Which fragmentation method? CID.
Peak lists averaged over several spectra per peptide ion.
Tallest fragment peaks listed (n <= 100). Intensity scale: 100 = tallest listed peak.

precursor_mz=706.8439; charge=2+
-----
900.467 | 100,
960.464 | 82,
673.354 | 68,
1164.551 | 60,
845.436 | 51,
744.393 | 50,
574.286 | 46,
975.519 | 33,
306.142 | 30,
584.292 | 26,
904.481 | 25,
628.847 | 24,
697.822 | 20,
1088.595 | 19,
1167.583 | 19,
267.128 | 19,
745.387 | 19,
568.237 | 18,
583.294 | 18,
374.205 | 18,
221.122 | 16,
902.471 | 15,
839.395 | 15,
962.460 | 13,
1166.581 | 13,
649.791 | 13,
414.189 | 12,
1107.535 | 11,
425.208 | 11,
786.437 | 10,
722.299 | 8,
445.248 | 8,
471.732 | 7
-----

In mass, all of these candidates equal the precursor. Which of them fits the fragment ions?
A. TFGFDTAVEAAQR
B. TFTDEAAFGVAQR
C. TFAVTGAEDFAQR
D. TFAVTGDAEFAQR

Pick A, TFGFDTAVEAAQR.

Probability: 0.99
Annotated peaks: y9 = 960.464, y6 = 673.354, y11 = 1164.551, y8 = 845.436, y7 = 744.393, y5 = 574.286, b3 = 306.142, prec-H2O^2 = 697.822, y7 iso1 = 745.387, b5 = 568.237, y3 = 374.205, a2 = 221.122, b8 = 839.395, y10 = 1107.535, b7-H2O = 722.299, y4 = 445.248, y9-H2O^2 = 471.732